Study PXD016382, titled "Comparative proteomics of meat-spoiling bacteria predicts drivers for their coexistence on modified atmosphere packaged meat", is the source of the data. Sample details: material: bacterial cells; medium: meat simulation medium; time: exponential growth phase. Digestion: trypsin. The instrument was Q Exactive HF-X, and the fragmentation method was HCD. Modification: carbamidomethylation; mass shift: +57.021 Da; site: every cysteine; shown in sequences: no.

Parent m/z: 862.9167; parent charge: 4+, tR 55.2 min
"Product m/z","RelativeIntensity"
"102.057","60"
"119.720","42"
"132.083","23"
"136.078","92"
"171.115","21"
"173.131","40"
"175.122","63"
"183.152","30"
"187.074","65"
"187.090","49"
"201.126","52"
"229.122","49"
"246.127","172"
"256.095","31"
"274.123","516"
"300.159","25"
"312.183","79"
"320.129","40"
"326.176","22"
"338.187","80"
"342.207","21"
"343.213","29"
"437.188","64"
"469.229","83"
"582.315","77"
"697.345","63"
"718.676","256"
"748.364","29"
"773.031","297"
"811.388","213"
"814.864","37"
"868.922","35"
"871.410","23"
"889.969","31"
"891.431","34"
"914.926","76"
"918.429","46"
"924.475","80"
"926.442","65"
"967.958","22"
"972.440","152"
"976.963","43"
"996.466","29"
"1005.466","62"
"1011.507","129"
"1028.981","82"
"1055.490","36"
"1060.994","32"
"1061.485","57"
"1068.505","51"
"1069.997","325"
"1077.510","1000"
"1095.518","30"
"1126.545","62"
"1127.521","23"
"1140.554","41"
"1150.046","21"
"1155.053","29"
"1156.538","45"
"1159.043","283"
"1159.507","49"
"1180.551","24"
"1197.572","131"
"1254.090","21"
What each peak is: y1 +R = 175.122 | y2 +Y = 338.187 | y3 +M = 469.229 | y4 +L = 582.315 | y5 +D = 697.345 | y6 +N = 811.388 | y7 +L = 924.475 | y8 +S = 1011.507 | y9 +E = 1140.554 | y10 +G = 1197.572 | b2 +LG = 171.115 | b3 +E = 300.159 | b15++ = 868.922 | b16++ +D = 926.442 | b17++ +T = 976.963 | b18++ +G = 1005.466 | b19++ +E = 1069.997 | b20++ +I = 1126.545 | b21++ +G = 1155.053 | y10-NH3 = 1180.551 | b17-H2O++ = 967.958 | b18-H2O++ = 996.466 | b19-H2O++ = 1060.994 | b19-NH3++ = 1061.485 | b23-H2O++ = 1254.090 | E immonium = 102.057 | Y immonium = 136.078
Likeliest peptide: LGEFSHTMLNHVQNQDTGEIGESLNDLMYR
How sure: confident, 99%
Competing matches: none
Elemental formula: C146H226N42O51S2 | Theoretical neutral mass: 3447.5824 Da | Precursor error: +16.0 ppm | Share of listed intensity explained: 33% | Bond coverage: 17 of 29 | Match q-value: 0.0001